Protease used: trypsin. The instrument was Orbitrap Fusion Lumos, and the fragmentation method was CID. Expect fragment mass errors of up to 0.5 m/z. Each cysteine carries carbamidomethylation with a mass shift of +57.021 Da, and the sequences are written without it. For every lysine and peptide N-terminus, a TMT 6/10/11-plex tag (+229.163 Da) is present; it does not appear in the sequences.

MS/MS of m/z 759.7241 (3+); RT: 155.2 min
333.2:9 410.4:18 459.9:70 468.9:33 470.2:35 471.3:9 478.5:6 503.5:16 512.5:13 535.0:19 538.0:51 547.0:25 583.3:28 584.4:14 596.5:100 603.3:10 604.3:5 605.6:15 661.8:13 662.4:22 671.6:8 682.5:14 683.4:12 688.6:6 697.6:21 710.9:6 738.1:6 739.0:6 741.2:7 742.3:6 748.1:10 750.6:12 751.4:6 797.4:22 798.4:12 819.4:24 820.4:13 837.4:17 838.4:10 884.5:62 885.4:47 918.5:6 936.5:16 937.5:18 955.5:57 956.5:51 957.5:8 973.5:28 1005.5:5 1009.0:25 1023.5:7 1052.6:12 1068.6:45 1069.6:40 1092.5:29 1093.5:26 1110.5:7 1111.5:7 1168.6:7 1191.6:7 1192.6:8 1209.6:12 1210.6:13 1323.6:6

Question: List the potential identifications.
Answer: DEEFSVSSVLASDVIHASR
Probability correct: 99%

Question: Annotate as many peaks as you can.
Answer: 333.2 = y3 | 470.2 = y4 | 583.3 = y5 | 682.5 = y6 | 797.4 = y7 | 884.5 = y8 | 955.5 = y9 | 478.5 = y9²⁺ | 1068.6 = y10 | 535.0 = y10²⁺ | 671.6 = y13²⁺ | 603.3 = b3 | 837.4 = b5 | 936.5 = b6 | 468.9 = b6²⁺ | 1023.5 = b7 | 1110.5 = b8 | 1209.6 = b9 | 605.6 = b9²⁺ | 661.8 = b10²⁺ | 697.6 = b11²⁺ | 973.5 = b16²⁺ | 1009.0 = b17²⁺ | 937.5 = y9-H2O | 1323.6 = y13-H2O | 819.4 = b5-H2O | 918.5 = b6-H2O | 1005.5 = b7-H2O | 1092.5 = b8-H2O | 1191.6 = b9-H2O | 596.5 = b9-H2O²⁺ | 688.6 = b11-H2O²⁺ | 471.3 = y4+i | 604.3 = b3+i | 820.4 = b5-H2O+i | 838.4 = b5+i | 1093.5 = b8-H2O+i

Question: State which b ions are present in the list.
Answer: b3, b5, b6, b7, b8, b9, b10, b11, b16 and b17.

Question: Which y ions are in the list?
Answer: y3, y4, y5, y6, y7, y8, y9, y10 and y13.

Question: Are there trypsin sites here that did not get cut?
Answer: Count: 0.